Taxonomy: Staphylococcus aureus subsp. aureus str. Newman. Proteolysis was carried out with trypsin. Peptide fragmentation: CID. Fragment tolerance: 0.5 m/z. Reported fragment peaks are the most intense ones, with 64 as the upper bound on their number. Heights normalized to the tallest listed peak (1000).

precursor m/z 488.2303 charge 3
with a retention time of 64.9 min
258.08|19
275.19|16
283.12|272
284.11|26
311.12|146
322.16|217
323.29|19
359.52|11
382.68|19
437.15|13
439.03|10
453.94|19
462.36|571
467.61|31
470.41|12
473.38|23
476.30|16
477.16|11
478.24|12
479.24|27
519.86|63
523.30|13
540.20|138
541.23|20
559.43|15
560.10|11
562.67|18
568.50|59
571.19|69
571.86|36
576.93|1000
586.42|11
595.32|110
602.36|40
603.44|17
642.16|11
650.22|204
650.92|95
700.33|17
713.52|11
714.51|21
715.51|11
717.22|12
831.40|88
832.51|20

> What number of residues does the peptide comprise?
11 residues long.

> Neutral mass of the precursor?
From (m/z − 1.00728) × 3 we get 1461.669 Da.

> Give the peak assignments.
283.12 a2 or y4 2+ | 311.12 b2 | 322.16 y2 | 462.36 y7 2+ | 519.86 y8 2+ | 540.20 b4 | 541.23 b4 13C | 571.19 b9 2+ | 576.93 y9 2+ | 650.22 y10 2+

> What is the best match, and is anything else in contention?
1. YFNDPNFKDFR (0.99)

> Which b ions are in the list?
b2, b4 and b9.

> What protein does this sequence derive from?
phosphoglycerate mutase (2,3-diphosphoglycerate-dependent) (NWMN_0367, A0A0H3K6X8), residues 108 to 118.